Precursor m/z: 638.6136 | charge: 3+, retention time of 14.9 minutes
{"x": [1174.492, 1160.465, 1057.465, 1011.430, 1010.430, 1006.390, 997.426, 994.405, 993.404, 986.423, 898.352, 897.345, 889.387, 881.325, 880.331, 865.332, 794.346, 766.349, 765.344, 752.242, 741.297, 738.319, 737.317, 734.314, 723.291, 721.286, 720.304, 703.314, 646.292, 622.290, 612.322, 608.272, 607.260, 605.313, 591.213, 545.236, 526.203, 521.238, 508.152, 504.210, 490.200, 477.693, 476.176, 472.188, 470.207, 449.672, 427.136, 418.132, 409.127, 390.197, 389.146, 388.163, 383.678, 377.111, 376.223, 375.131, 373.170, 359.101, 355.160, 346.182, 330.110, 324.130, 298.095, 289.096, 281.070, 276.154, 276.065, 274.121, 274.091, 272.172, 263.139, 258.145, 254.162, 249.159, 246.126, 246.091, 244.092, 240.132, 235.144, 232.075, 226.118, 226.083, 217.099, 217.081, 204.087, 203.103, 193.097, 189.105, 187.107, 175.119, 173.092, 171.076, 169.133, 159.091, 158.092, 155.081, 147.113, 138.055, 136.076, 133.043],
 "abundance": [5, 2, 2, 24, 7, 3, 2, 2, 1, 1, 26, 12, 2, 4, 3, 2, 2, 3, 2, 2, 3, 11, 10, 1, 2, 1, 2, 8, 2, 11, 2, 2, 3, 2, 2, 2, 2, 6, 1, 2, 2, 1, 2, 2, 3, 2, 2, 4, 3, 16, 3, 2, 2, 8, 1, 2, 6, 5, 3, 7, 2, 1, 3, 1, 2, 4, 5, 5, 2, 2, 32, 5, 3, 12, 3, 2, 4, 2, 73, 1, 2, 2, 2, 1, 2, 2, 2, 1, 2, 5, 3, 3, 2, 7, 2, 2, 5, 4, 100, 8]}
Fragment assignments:
* 133.043 = C(cam) immonium
* 158.092 = y1-NH3
* 159.091 = W immonium
* 175.119 = y1
* 187.107 = b3-H2O++
* 254.162 = b2
* 346.182 = y4
* 477.693 = b7++
* 504.210 = b8-H2O++
* 608.272 = b5
* 646.292 = y7
* 703.314 = y8
* 794.346 = b6
* 889.387 = y9
ID: RPHC[+57.0215]GWC[+57.0215]AWGGQDGGGR
ID confidence: 90%
Modified residues: carbamidomethylation on C4 and carbamidomethylation on C7
Calculated monoisotopic mass: 1912.7958 Da
Explained intensity: 9%
Bonds covered: 9 of 16
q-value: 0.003
From protein: Multiple epidermal growth factor-like domains protein 8 (MEGF8, Q7Z7M0)
Organism: Homo sapiens
Measured neutral mass: 1912.819 Da
Residues the ladder does not order: R1-P2, H3-G5, G11-D13

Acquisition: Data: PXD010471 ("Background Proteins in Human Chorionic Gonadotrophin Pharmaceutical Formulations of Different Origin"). Source organism: Homo sapiens. The protease here was trypsin. Mass spectrometer: Q Exactive. Fragmentation method: HCD.